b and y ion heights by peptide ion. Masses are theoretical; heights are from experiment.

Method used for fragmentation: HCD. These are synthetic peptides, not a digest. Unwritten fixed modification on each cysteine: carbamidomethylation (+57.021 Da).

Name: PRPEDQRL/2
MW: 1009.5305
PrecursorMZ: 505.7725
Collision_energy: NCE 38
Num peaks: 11
132.102 2 y1
254.161 11 b2
379.196 8 y6 2+
416.262 88 y3
440.225 11 b7 2+
480.257 12 b4
531.289 5 y4
595.283 100 b5
660.331 5 y5
723.342 9 b6
757.384 18 y6

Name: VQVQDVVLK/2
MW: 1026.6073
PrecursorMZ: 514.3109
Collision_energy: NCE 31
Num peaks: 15
147.113 12 y1
228.134 63 b2
260.197 11 y2
327.203 5 b3
351.213 2 y6 2+
359.265 13 y3
400.747 1 y7 2+
458.334 8 y4
464.777 2 y8 2+
570.288 2 b5
573.361 15 y5
669.357 2 b6
701.419 28 y6
800.488 100 y7
928.546 9 y8

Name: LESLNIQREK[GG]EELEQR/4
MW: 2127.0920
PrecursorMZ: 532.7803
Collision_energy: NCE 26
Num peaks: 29
175.119 1 y1
243.134 42 b2
273.156 2 y4 2+
303.178 10 y2
330.166 3 b3
432.220 15 y3
485.591 1 b11 3+
523.267 3 y7 2+
524.609 3 y11 3+
528.606 1 b12 3+
542.293 3 b9 2+
545.304 15 y4
557.293 7 b5
562.624 12 y12 3+
566.300 1 b13 3+
600.318 8 y13 3+
629.329 100 y14 3+
665.839 15 y9 2+
672.343 34 y15 3+
674.347 11 y5
727.884 3 b11 2+
729.868 39 y10 2+
786.410 26 y11 2+
792.405 3 b12 2+
803.389 9 y6
843.432 60 y12 2+
899.974 3 y13 2+
1045.527 1 y7
1174.570 1 y8

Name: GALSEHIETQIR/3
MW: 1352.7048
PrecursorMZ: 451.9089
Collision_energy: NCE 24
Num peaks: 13
129.066 14 b2
175.119 2 y1
242.150 3 b3
288.203 1 y2
416.262 2 y3
448.751 21 y7 2+
513.272 10 y8 2+
517.309 6 y4
556.788 88 y9 2+
613.330 100 y10 2+
646.352 13 y5
759.436 10 y6
896.495 2 y7

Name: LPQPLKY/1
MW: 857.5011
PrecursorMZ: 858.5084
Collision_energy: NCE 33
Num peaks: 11
182.081 1 y1
211.144 28 b2
310.176 47 y2
339.203 23 b3
423.260 7 y3
436.255 25 b4
520.313 100 y4
549.340 16 b5
648.372 4 y5
677.434 18 b6
745.424 23 y6

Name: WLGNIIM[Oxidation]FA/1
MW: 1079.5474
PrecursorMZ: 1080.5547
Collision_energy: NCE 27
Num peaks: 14
237.123 2 y2
300.171 19 b2
357.192 8 b3
384.159 44 y3
471.235 52 b4
497.243 27 y4
584.319 100 b5
610.327 7 y5
697.403 49 b6
724.370 2 y6
781.391 14 y7
844.439 29 b7
894.475 4 y8
991.507 19 b8